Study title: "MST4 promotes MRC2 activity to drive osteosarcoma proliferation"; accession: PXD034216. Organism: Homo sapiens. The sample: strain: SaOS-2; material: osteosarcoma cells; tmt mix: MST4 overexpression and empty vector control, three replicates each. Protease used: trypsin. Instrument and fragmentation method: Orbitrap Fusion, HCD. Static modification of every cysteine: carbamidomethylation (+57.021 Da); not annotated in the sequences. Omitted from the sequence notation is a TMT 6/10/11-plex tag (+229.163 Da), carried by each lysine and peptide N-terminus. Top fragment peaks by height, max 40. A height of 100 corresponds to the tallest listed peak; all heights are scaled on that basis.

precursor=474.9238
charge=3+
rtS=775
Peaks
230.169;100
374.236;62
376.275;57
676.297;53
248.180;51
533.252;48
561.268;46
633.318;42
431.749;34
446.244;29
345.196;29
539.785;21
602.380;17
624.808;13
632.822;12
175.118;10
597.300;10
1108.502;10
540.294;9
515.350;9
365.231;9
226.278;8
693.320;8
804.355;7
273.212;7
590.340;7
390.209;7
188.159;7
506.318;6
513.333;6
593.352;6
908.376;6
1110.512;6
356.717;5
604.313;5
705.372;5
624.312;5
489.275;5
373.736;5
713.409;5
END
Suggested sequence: DTDDQSRK [very high, 99%]
Mods: only the fixed ones
Theoretical neutral mass: 1421.7516 Da
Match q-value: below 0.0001
Measured neutral mass: 1421.750 Da
Labelled peaks: {"376.275": "y1", "374.236": "y4^2", "431.749": "y5^2", "539.785": "y7^2", "345.196": "b1", "446.244": "b2", "561.268": "b3", "676.297": "b4", "804.355": "b5", "515.350": "y2-NH3", "602.380": "y3-NH3", "365.231": "y4-H2O^2", "230.169": "cleaved tag"}